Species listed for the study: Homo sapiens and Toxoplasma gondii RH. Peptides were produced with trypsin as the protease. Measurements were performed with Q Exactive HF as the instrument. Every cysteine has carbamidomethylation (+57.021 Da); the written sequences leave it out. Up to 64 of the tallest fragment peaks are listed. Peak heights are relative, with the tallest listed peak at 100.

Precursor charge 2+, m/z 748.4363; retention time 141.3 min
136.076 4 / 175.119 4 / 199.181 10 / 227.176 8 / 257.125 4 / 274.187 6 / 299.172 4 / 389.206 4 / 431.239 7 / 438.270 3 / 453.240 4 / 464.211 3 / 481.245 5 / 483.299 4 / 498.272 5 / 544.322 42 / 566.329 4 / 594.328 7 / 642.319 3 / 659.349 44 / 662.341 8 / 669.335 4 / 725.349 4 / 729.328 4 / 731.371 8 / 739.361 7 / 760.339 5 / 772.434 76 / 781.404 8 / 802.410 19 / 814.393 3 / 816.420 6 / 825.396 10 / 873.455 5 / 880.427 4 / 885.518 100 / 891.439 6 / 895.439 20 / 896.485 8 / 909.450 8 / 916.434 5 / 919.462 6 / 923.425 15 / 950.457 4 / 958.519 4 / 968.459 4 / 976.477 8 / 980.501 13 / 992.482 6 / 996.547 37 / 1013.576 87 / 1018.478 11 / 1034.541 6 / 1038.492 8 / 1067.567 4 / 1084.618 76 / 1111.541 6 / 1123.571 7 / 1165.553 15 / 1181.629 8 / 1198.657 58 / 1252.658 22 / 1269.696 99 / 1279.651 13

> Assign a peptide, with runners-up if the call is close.
LLANAQLLDLQQR - almost certain, 99%

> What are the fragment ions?
y1 175.119
y3 431.239
y4 544.322
y5 659.349
y6 772.434
y7 885.518
y8 1013.576
y9 1084.618
y10 1198.657
y11 1269.696
b2 227.176
b5 483.299
y5-17 642.319
y8-17 996.547
y10-17 1181.629
y11-17 1252.658
b6-17 594.328
a2 199.181
internal-QQ 257.125
internal-LAN 299.172